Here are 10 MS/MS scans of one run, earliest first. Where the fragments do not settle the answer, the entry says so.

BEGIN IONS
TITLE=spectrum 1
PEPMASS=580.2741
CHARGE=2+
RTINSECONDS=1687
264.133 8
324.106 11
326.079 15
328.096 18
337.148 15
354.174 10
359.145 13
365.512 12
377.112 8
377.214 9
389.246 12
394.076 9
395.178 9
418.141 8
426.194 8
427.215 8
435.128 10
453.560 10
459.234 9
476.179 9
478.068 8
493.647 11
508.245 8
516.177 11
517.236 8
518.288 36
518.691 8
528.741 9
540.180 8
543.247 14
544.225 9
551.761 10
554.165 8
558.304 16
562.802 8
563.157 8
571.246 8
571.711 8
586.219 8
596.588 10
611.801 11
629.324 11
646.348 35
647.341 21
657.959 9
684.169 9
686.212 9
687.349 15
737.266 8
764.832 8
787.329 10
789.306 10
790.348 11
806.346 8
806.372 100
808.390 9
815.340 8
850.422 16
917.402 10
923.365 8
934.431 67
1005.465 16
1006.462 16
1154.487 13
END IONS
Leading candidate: GPAQC[Carbamidomethyl]QETIR
How sure: very strong
Modified residues: carbamidomethylation on C5; Chemical formula: C46H78N16O17S; Theoretical neutral mass: 1158.5452 Da; Precursor error: -9.9 ppm; Intensity explained: 42%; Specificity: one end was not made by the enzyme; Order taken from the database: T8-R10
Identified fragments: 806.372 (y_6), 934.431 (y_7), 518.288 (y_4), 646.348 (y_5), 1006.462 (y_8 isotope), 1005.465 (y_8), 337.148 (b_4-NH3), 543.247 (y_9-NH3++), 389.246 (y_3), 629.324 (y_5-NH3), 551.761 (y_9++), 354.174 (b_4), 917.402 (y_7-NH3), 395.178 (y_6-NH3++)

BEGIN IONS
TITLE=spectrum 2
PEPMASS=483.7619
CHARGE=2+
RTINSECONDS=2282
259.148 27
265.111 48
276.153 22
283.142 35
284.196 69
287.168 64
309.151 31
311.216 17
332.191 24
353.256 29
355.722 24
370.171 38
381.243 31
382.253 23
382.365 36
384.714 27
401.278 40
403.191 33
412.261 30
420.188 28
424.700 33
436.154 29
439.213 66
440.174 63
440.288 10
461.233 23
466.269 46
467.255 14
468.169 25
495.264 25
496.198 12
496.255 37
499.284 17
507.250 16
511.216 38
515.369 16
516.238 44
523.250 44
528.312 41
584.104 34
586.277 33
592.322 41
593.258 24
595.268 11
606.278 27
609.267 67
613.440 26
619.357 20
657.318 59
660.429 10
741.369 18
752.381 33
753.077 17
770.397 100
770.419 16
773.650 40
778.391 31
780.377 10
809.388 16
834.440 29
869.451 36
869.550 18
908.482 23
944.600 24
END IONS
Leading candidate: PVIAFYEK
How sure: strong
Modified residues: none; Chemical formula: C48H71N9O12; Theoretical neutral mass: 965.5222 Da; Precursor error: -13.4 ppm; Intensity explained: 17%; Specificity: one end was not made by the enzyme; Order taken from the database: E7-K8
Identified fragments: 439.213 (y_3), 657.318 (y_5), 528.312 (b_5), 869.451 (y_7), 752.381 (y_6-H2O), 586.277 (y_4), 381.243 (b_4), 276.153 (y_2), 770.419 (y_6)

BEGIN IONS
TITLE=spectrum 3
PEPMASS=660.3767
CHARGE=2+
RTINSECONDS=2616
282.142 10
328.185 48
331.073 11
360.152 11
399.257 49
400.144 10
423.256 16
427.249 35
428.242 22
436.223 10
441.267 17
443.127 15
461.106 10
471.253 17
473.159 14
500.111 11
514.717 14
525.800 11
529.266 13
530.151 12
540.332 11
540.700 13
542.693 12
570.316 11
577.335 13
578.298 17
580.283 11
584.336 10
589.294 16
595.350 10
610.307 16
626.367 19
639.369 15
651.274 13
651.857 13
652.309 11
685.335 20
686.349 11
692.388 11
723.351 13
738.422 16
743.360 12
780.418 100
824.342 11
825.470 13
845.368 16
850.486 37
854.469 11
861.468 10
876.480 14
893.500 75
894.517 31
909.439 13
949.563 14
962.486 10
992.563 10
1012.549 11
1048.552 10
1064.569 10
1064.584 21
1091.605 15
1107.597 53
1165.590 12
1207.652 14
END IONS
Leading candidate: IVDVIGEK[Carbamyl]IYK
How sure: strong
Modified residues: carbamylation on K8; Chemical formula: C61H102N14O18; Theoretical neutral mass: 1318.7497 Da; Precursor error: -8.2 ppm; Intensity explained: 39%; Order taken from the database: I1-V2, G6-K8, I9-K11
Identified fragments: 780.418 (y_6), 893.500 (y_7), 1107.597 (y_9), 399.257 (a_4), 328.185 (b_3), 427.249 (b_4), 471.253 (int(IGEK[Carbamyl])), 423.256 (y_3), 876.480 (y_7-NH3), 577.335 (y_4-NH3), 651.857 (precursor-NH3++), 540.332 (b_5), 992.563 (y_8)

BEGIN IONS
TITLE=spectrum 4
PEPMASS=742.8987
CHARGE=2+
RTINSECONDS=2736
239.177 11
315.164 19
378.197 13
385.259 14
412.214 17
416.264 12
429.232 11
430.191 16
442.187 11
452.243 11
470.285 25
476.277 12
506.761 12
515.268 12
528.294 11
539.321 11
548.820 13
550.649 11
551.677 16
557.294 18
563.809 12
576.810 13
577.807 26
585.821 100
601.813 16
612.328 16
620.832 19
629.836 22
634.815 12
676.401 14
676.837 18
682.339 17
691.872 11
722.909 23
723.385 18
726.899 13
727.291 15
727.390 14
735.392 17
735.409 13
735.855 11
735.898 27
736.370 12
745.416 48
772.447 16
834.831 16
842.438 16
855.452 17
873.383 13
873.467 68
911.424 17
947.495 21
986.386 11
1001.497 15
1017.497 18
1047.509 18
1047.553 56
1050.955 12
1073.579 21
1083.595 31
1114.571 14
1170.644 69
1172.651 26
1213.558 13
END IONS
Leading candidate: GGLSPSIQTLDQIR
How sure: moderate
Identified fragments: 585.821 (y_10++), 1170.644 (y_10), 873.467 (y_7), 745.416 (y_6), 1073.579 (y_9), 620.832 (y_11-NH3++), 315.164 (b_4), 412.214 (b_5), 855.452 (y_7-H2O), 612.328 (b_7), 727.390 (y_6-H2O), 576.810 (y_10-H2O++), 416.264 (y_3), 528.294 (y_9-H2O++)

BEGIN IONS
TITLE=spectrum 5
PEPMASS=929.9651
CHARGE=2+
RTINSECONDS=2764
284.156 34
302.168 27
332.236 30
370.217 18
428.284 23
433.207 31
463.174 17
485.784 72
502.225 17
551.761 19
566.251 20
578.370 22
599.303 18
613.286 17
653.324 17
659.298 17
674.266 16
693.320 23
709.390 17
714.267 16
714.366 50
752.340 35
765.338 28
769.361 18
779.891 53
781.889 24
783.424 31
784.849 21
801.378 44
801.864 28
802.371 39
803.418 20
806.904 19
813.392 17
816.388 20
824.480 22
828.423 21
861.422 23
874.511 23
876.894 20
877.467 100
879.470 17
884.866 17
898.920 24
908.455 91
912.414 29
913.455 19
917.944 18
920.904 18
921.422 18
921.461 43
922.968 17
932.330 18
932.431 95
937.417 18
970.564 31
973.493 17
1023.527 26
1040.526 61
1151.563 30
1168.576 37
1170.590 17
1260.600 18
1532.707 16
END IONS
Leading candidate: TSIMSK[Carbamyl]QYGNEVFLAK
How sure: weak
Identified fragments: 877.467 (y_8), 1040.526 (y_9), 801.378 (b_7-H2O), 921.461 (precursor-NH3++), 802.371 (b_7-NH3), 284.156 (b_3-H2O), 433.207 (b_4), 1151.563 (y_10-NH3), 302.168 (b_3), 1023.527 (y_9-NH3), 803.418 (y_7-NH3), 502.225 (b_5-H2O)

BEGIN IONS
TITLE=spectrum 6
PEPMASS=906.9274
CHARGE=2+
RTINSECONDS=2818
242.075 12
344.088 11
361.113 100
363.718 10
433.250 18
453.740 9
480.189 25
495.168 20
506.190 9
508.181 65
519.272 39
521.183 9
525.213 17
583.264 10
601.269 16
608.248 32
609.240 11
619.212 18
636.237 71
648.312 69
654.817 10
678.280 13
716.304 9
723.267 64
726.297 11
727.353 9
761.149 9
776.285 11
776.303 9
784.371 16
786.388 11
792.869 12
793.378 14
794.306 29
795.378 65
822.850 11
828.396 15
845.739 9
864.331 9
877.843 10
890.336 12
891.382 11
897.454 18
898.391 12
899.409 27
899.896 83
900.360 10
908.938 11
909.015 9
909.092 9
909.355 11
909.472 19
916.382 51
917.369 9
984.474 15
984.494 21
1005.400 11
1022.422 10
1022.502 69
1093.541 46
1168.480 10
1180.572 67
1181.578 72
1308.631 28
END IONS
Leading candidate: TVEEAADLSLGYMK[Carbamyl]SR
How sure: weak
Identified fragments: 984.494 (y_8), 433.250 (y_3), 897.454 (y_7), 784.371 (y_6), 583.264 (b_6-H2O), 727.353 (y_5), 716.304 (b_7)

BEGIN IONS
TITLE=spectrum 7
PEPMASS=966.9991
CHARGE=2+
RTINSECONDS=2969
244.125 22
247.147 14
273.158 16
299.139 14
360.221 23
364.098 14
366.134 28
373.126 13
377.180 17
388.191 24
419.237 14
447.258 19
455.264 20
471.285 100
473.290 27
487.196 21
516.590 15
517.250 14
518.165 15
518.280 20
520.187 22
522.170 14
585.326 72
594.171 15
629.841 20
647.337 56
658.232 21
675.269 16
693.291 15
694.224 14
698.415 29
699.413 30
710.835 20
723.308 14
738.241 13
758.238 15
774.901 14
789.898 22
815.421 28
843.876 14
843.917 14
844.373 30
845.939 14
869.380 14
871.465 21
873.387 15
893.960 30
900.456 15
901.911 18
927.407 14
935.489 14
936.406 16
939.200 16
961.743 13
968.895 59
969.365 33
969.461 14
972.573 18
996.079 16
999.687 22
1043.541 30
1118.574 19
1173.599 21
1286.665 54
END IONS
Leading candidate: VFISAEPAPSPETHIIPQ
How sure: weak
Identified fragments: 647.337 (b_6), 1286.665 (y_12), 893.960 (b_17++), 815.421 (b_8), 360.221 (b_3), 244.125 (y_2), 447.258 (b_4), 1118.574 (y_10), 843.917 (y_16++), 247.147 (b_2)

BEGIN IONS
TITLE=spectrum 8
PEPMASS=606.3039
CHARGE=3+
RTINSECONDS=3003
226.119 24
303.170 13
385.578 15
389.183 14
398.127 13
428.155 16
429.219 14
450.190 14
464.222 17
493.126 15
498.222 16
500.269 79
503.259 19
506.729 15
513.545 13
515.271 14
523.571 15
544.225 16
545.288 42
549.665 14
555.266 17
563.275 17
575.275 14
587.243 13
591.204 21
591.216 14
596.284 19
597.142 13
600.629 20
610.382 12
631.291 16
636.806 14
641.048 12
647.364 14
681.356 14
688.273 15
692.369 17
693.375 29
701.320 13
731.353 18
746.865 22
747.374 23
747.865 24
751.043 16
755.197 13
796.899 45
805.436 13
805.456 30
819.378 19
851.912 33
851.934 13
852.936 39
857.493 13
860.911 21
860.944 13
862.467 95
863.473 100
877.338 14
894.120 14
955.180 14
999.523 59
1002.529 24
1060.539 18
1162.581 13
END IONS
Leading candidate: PQVGC[Carbamidomethyl]YIHGLFLEGAR
How sure: strong
Modified residues: carbamidomethylation on C5; Chemical formula: C82H125N23O22S; Theoretical neutral mass: 1815.9090 Da; Precursor error: -10.5 ppm; Intensity explained: 40%; Order taken from the database: P1-Q2, G4-I7, L12-E13, G14-R16
Identified fragments: 863.473 (y_8 isotope), 862.467 (y_8), 500.269 (y_9++), 999.523 (y_9), 851.912 (y_15-NH3++), 805.456 (y_7), 226.119 (b_2), 746.865 (y_13++), 600.629 (precursor-NH3+++), 692.369 (y_6), 563.275 (b_10++), 498.222 (b_9-NH3++), 688.273 (b_6-NH3), 506.729 (b_9++), 636.806 (b_11++), 303.170 (y_3)

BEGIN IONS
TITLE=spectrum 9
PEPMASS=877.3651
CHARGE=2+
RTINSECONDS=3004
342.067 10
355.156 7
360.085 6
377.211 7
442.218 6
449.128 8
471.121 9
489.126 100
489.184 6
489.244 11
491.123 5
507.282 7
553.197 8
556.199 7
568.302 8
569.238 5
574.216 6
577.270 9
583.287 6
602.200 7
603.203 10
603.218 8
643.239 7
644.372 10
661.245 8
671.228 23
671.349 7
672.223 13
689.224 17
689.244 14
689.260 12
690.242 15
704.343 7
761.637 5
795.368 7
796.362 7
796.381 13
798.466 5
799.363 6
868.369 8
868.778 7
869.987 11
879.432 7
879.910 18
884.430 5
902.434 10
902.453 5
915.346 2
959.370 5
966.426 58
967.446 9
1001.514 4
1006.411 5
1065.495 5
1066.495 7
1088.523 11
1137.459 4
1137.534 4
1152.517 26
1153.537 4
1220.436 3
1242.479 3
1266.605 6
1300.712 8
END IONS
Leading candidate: C[Pyro-carbamidomethyl]SEELSVGNPEGAFM[Oxidation]K
How sure: weak
Identified fragments: 489.126 (b_4), 966.426 (y_9), 1152.517 (y_11), 671.228 (b_6-H2O), 689.244 (b_6), 1088.523 (y_11-CH4SO), 342.067 (b_3-H2O), 902.434 (y_9-CH4SO), 471.121 (b_4-H2O), 661.245 (a_6), 868.369 (precursor-H2O++), 355.156 (int(PEGA)), 602.200 (b_5), 1066.495 (y_10 isotope), 795.368 (y_7), 360.085 (b_3), 574.216 (a_5), 1065.495 (y_10), 959.370 (b_9), 1242.479 (b_12)

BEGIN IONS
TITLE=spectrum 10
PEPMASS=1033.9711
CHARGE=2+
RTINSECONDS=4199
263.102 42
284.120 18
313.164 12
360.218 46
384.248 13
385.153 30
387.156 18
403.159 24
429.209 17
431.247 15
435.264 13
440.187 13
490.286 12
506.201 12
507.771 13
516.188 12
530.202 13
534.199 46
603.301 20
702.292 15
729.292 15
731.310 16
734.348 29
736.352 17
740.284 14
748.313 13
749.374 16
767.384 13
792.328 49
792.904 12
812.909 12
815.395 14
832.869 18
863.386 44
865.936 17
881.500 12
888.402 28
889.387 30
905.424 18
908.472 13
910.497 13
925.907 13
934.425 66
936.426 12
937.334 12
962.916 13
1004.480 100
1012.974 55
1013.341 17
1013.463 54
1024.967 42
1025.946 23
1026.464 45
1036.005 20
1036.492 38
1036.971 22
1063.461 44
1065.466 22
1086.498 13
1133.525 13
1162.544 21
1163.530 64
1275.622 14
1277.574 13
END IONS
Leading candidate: EC[Carbamidomethyl]LMSK[Carbamyl]LVEAEMDGAAAAK
How sure: strong
Modified residues: carbamidomethylation on C2 and carbamylation on K6; Chemical formula: C84H143N23O31S3; Theoretical neutral mass: 2065.9482 Da; Precursor error: -10.0 ppm; Intensity explained: 42%; Order taken from the database: E1-L3, S5-K6, D13-A15, A16-K19
Identified fragments: 1004.480 (b_8), 934.425 (y_10), 792.328 (b_6), 360.218 (y_4), 534.199 (b_4), 1063.461 (y_11), 863.386 (y_9), 1024.967 (precursor-H2O++), 385.153 (b_3-H2O), 734.348 (y_8), 888.402 (b_7-NH3), 403.159 (b_3), 1162.544 (y_12), 603.301 (y_7), 905.424 (b_7), 1275.622 (y_13), 767.384 (y_15++), 1133.525 (b_9), 516.188 (b_4-H2O)

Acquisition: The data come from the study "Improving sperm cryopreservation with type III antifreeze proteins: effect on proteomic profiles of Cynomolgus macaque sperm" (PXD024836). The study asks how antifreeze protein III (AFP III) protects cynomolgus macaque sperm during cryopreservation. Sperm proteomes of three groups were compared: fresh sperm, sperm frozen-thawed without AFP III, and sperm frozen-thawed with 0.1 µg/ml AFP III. Sample conditions: organism: Macaca fascicularis; material: sperm. Protease used: trypsin. The measurements were made on timsTOF Pro.